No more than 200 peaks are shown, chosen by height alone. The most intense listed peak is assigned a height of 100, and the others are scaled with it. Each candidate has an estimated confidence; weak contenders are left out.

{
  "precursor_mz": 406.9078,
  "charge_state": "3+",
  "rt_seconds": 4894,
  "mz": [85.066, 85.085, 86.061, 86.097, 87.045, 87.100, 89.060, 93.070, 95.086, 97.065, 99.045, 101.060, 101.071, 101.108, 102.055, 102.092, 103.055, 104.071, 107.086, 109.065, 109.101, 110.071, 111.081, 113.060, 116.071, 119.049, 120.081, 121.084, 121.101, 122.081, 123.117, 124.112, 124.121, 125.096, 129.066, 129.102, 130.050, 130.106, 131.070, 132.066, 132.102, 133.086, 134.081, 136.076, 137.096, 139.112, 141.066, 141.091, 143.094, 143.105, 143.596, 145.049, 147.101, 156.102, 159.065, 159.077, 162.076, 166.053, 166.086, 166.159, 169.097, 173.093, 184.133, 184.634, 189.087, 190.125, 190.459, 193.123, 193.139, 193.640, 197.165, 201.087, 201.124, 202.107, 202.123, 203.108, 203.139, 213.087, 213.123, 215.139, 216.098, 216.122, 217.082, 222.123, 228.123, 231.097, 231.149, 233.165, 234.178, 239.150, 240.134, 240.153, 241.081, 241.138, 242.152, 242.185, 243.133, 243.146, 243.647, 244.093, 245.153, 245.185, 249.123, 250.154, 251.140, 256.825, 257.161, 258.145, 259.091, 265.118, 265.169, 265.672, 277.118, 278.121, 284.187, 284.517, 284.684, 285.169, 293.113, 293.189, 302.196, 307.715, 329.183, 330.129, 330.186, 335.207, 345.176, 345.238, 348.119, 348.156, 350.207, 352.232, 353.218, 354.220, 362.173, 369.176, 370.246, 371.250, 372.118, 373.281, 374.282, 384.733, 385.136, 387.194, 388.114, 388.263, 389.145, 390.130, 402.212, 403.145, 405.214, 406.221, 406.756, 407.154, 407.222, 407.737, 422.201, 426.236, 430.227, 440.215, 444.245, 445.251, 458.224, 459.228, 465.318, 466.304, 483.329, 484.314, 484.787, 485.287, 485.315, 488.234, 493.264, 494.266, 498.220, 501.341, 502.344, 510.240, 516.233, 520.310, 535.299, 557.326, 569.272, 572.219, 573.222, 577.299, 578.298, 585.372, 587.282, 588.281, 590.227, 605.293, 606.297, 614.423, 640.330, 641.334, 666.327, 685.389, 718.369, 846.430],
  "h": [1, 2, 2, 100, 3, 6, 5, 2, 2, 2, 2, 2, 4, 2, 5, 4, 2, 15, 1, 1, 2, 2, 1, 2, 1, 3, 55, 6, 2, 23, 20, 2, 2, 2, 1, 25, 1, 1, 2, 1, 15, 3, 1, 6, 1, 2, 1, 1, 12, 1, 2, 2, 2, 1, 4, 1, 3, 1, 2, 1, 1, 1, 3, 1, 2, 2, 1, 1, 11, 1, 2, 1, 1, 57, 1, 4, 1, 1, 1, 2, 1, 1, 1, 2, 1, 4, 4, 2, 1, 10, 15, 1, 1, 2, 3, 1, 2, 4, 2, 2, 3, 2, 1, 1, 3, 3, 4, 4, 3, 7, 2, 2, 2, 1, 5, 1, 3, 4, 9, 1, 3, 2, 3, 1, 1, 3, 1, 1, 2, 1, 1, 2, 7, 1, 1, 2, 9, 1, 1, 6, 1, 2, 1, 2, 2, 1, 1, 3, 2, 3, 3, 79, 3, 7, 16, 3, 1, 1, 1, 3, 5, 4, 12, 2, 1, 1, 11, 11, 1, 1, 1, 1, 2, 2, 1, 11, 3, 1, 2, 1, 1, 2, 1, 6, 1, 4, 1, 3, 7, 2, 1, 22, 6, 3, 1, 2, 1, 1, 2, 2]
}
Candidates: {"KEAEFLQKLL": "99%"}
PTMs: none | Calculated mass: 1217.7020 Da | Explained intensity: 38% | Bonds covered: 8 of 9 | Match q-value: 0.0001 | Order not shown by the fragments: K1-E2
Fragment annotation: 86.10 [imm(L/I)], 87.10 [imm(L/I) isotope], 101.07 [imm(Q)], 101.11 [a1], 102.06 [imm(E)], 120.08 [imm(F)], 121.08 [imm(F) isotope], 132.10 [y1], 173.09 [int EA-CO], 201.09 [int EA], 240.13 [b2-H2O], 241.14 [b2-H2O isotope], 242.15 [int LQ], 242.19 [int KL], 245.19 [y2], 249.12 [int EF-CO], 257.16 [int QK], 258.15 [b2], 277.12 [int EF], 307.72 [y5++], 329.18 [b3], 330.13 [int EAE], 330.19 [b3 isotope], 348.16 [int AEF], 370.25 [int LQK], 371.25 [int LQK isotope], 373.28 [y3], 374.28 [y3 isotope], 430.23 [a4], 440.22 [b4-H2O], 458.22 [b4], 459.23 [b4 isotope], 483.33 [y4-H2O], 484.31 [y4-NH3], 485.32 [y4-NH3 isotope], 501.34 [y4], 502.34 [y4 isotope], 577.30 [a5], 578.30 [a5 isotope], 587.28 [b5-H2O], 588.28 [b5-H2O isotope], 605.29 [b5], 606.30 [b5 isotope], 614.42 [y5], 846.43 [b7]

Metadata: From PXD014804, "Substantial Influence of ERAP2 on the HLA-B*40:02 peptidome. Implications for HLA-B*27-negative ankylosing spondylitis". Species sampled: Homo sapiens. Conditions of this sample: strain: HMy2.C1R transfected with HLA-B*40:02; material: B lymphoblastoid cells; extract: HLA class I-bound peptides (W6/32 immunoaffinity, acid elution). The samples were not digested with a protease. Measured on Q Exactive (HCD).